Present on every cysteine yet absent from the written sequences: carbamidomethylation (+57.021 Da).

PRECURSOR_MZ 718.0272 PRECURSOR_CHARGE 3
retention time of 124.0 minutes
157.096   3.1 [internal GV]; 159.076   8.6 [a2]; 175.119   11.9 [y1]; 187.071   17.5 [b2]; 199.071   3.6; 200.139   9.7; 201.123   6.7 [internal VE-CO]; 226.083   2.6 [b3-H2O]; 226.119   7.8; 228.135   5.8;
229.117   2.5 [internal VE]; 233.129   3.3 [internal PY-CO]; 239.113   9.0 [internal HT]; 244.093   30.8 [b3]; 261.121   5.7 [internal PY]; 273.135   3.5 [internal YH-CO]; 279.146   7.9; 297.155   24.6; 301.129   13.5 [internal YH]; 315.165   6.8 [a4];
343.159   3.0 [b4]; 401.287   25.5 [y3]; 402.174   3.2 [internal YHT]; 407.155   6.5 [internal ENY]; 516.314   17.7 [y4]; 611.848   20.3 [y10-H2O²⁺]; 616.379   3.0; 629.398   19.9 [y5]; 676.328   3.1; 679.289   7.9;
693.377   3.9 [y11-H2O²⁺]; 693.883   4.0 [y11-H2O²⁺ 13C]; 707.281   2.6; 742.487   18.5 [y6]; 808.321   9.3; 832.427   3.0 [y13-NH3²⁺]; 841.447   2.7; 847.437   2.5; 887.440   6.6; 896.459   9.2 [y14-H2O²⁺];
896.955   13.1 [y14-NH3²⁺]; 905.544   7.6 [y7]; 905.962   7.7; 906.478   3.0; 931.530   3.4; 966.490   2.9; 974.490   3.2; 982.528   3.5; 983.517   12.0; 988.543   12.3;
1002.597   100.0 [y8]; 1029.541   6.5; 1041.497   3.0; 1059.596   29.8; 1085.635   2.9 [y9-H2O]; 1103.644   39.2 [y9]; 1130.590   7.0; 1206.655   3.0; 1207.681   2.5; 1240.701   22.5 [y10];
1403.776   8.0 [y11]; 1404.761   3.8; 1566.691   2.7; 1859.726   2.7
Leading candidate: ADGVENYYHTPYLIDLIR
Assignment confidence: 0.99
Other possibilities: -
Modified residues: none
Elemental formula: C99H146N24O30
Precursor error: -1.8 ppm
Matched intensity: 69%
Backbone bonds with an ion: 13 of 17
Protein match: CD109 (MEDL_2887, A0A8S3PUP2)
Observed mass: 2151.060 Da
Order not shown by the fragments: A1-D2, E5-Y7

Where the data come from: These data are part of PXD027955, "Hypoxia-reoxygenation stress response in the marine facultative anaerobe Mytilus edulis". Species sampled: Mytilus edulis. Conditions of this sample: material: digestive gland mitochondria; extract: phosphoprotein enrichment; treatment: normoxic control. Proteolysis: trypsin. Spectra from Q Exactive.